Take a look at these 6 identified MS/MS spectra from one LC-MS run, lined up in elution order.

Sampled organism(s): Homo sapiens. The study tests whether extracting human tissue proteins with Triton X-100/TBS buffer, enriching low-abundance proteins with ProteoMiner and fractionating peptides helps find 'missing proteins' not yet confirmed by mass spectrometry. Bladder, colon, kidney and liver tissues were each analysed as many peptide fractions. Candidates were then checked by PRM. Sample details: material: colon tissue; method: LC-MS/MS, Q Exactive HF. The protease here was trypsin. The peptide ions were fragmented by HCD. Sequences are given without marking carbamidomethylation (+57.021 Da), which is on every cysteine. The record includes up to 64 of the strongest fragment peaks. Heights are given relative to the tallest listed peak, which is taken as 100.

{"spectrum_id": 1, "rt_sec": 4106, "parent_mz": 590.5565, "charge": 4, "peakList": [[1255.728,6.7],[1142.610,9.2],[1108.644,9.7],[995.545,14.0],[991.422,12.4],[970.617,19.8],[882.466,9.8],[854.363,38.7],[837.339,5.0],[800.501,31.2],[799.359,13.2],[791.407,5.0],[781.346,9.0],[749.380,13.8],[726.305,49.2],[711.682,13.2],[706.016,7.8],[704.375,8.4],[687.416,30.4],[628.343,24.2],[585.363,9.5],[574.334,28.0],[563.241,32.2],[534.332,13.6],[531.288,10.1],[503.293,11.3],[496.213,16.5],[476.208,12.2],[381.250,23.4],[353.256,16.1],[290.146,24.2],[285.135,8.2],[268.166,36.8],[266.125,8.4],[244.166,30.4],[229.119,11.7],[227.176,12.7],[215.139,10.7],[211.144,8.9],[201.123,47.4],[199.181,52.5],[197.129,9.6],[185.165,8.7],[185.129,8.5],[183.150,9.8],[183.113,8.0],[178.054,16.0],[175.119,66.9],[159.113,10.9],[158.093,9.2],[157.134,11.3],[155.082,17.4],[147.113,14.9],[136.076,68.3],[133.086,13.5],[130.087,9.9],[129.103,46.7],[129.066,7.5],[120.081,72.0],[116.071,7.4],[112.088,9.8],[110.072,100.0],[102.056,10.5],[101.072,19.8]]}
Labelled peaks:
ion	m/z
Imm-H	110.072
Imm-F	120.081
Imm-Y	136.076
y1+	175.119
a2+	199.181
y6+	726.305
y7+	854.363
y5+	563.241
y2+	290.146
Imm-Q	101.072
y8++	496.213
y18+++	749.380
y17+++	711.682
b2+	227.176
y8+	991.422
y4+	476.208
Imm-E	102.056
Imm-R-NH3	112.088
b9+	1108.644
y1-NH3+	158.093
HQ internal	266.125
FH internal	285.135
y7-NH3+	837.339
Top candidate: LLKRPELEEIFHQYSGEDR
Est. probability: 99%
PTMs: none
Precursor mass error: +0.0 ppm
Protein match: 1-phosphatidylinositol 4,5-bisphosphate phosphodiesterase delta-3 (PLCD3, Q8N3E9)
Position in protein: 250-268
Organism: Homo sapiens

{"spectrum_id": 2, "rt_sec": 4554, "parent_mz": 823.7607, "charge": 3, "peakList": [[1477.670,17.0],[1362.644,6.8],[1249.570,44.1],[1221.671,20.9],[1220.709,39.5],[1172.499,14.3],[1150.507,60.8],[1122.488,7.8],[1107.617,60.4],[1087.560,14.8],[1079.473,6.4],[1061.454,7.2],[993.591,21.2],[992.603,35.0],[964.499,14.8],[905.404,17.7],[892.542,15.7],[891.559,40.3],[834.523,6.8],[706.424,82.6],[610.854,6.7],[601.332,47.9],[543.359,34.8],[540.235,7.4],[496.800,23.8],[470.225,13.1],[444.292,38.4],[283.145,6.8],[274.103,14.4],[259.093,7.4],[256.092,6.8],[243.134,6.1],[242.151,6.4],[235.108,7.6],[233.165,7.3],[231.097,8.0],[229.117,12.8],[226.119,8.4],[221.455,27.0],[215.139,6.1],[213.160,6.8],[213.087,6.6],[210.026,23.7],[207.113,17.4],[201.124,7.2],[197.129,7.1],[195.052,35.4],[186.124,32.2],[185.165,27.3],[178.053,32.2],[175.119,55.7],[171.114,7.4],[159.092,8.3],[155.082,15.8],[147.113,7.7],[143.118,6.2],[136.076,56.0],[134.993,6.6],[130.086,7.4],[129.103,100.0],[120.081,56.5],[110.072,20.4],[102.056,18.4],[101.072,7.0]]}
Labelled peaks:
ion	m/z
y6+	706.424
b10+	1150.507
y10+	1107.617
Imm-F	120.081
Imm-Y	136.076
y1+	175.119
b11+	1249.570
y11+	1220.709
y4+	444.292
y9+	992.603
y5+	543.359
GK internal	186.124
VL-CO internal	185.165
y9++	496.800
a1+	102.056
b7+	905.404
b13+	1477.670
DTG internal	274.103
LD internal	229.117
a2+	231.097
AV internal	171.114
b2+	259.093
b9++	540.235
LD-CO internal	201.124
b9-H2O+	1061.454
b12+	1362.644
y7+	834.523
VL internal	213.160
DTG-H2O internal	256.092
y11++	610.854
b9+	1079.473
AV-CO internal	143.118
Top candidate: EEFDRLDSSAVLDTGKYVGLVR
Est. probability: 99%
PTMs: none
Precursor mass error: +2.2 ppm
Protein match: Leucine-rich PPR motif-containing protein, mitochondrial (LRPPRC, P42704)
Position in protein: 735-756
Organism: Homo sapiens

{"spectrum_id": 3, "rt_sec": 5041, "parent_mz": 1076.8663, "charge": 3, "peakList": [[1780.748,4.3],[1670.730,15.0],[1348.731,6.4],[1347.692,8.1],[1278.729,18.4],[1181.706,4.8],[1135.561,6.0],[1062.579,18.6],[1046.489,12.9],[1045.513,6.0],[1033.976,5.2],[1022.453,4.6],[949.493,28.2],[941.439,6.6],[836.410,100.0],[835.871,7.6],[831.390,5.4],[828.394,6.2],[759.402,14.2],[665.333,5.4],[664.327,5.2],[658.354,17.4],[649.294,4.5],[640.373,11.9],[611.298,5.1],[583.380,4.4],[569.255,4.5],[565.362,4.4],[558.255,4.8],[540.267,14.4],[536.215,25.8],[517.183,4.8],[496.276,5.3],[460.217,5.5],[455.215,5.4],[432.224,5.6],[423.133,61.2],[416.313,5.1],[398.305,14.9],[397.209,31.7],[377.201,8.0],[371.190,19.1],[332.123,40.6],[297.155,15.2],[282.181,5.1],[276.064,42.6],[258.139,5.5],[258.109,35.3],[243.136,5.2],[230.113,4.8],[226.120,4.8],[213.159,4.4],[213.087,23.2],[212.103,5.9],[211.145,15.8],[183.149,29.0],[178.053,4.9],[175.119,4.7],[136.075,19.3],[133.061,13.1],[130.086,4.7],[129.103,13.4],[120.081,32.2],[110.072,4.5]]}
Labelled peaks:
ion	m/z
y8+	836.410
b3+	423.133
b2+	276.064
Imm-F	120.081
PIAD internal	397.209
PI-CO internal	183.149
y9+	949.493
b4+	536.215
Imm-Y	136.075
y10+	1062.579
PI internal	211.145
y5-H2O++	297.155
b15+	1670.730
y4+	540.267
y1-H2O+	129.103
y13+	1347.692
y3+	377.201
b15++	835.871
y23-H2O++	1135.561
PGAAY internal	460.217
y6-H2O+ isotope	665.333
PIADV internal	496.276
y6-H2O+	664.327
b19++	1033.976
API internal	282.181
y5+	611.298
GAP internal	226.120
y1-NH3+	130.086
Imm-H	110.072
b5+	649.294
VI internal	213.159
Top candidate: DCFIIYQGHHGDVGAPIADVILPGAAYTEK with an M+1 precursor
Est. probability: 90%
PTMs: only the fixed ones
Protein match: NADH-ubiquinone oxidoreductase 75 kDa subunit, mitochondrial (NDUFS1, P28331)
Position in protein: 563-592
Organism: Homo sapiens

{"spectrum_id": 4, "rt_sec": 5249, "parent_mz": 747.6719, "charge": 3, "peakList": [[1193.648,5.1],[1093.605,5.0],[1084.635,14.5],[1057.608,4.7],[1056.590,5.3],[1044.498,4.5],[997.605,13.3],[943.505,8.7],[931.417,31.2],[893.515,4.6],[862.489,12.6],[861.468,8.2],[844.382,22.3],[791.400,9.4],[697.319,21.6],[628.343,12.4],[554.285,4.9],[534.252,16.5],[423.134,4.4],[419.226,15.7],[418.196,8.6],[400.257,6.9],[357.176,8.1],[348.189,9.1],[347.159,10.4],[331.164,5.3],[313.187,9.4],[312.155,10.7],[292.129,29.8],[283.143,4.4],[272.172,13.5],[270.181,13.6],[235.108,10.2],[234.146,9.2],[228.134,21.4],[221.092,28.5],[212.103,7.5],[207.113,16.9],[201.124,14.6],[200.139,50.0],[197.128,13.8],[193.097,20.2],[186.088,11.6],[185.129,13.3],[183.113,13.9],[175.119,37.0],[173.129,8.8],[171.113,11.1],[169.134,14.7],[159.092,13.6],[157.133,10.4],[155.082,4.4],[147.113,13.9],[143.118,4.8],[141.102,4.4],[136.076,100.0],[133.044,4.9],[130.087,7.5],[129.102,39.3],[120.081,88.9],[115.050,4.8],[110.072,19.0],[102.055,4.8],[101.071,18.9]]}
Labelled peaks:
ion	m/z
Imm-Y	136.076
Imm-F	120.081
y1-H2O+	129.102
y8+	931.417
y7+	844.382
y6+	697.319
Imm-Q	101.071
y5+	534.252
y4+	419.226
y1+	147.113
b3+	270.181
b2+	171.113
y2+	234.146
y3+	348.189
y1-NH3+	130.087
y3-NH3+	331.164
Imm-C(cam)	133.044
a2+	143.118
y9+	1044.498
FCD internal	423.134
Top candidate: IGVFCDFDGGQLSFYDANSK with an M+1 precursor
Est. probability: 90%
PTMs: only the fixed ones
Protein match: FSD1-like protein (FSD1L, Q9BXM9)
Position in protein: 451-470
Organism: Homo sapiens

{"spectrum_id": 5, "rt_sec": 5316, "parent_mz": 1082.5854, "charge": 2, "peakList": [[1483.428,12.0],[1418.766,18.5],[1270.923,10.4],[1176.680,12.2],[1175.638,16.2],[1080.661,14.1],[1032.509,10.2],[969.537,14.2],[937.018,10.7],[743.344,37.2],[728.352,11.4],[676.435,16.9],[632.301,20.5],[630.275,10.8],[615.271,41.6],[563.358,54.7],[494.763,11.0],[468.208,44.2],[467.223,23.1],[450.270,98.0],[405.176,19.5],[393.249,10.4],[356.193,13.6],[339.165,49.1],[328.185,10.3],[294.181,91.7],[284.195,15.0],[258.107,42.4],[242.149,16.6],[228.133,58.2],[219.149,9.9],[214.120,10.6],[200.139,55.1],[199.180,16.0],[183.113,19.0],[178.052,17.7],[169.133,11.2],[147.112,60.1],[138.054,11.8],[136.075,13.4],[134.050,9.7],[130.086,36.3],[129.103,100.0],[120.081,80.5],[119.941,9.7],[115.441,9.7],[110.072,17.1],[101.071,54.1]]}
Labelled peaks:
ion	m/z
y1-H2O+	129.103
y4+	450.270
y2+	294.181
Imm-F	120.081
y1+	147.112
b2+	228.133
a2+	200.139
y5+	563.358
a1+	101.071
b3-NH3+	339.165
b4-NH3+	468.208
QE internal	258.107
b5-NH3+	615.271
y1-NH3+	130.086
b4-H2O+	467.223
b5+	632.301
QEF internal	405.176
y6+	676.435
IIG internal	284.195
b3+	356.193
b6-NH3+	728.352
y3+	393.249
DVI internal	328.185
Top candidate: QVQEFLKDGDDVIIIGVFK with an M+1 precursor
Est. probability: 90%
PTMs: none
Protein match: Protein disulfide-isomerase A4 (PDIA4, P13667)
Position in protein: 295-313
Organism: Homo sapiens

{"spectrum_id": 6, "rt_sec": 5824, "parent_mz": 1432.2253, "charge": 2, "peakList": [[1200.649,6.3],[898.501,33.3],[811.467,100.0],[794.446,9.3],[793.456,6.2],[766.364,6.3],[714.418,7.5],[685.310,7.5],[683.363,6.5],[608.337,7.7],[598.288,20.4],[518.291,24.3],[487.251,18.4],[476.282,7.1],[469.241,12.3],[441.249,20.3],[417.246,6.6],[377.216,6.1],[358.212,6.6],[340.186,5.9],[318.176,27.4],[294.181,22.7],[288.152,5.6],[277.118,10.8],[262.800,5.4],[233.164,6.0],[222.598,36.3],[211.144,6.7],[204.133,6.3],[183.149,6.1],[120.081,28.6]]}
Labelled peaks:
ion	m/z
y8+	811.467
y9+	898.501
Imm-F	120.081
y3+	318.176
y5+	518.291
PPV internal	294.181
b5-H2O+	598.288
b4+	487.251
b4-H2O+	469.241
FE internal	277.118
y8-NH3+	794.446
PPVTVN internal	608.337
b6-H2O+	685.310
y7+	714.418
PL internal	211.144
y4+	417.246
PLF internal	358.212
y2+	204.133
y8-H2O+	793.456
PL-CO internal	183.149
b3+	340.186
SVT internal	288.152
Top candidate: EPLFESVTSLDSFGNLEVSPPVTVNGK with an M+1 precursor
Est. probability: 90%
PTMs: none
Protein match: Protein-arginine deiminase type-2 (PADI2, Q9Y2J8)
Position in protein: 396-422
Organism: Homo sapiens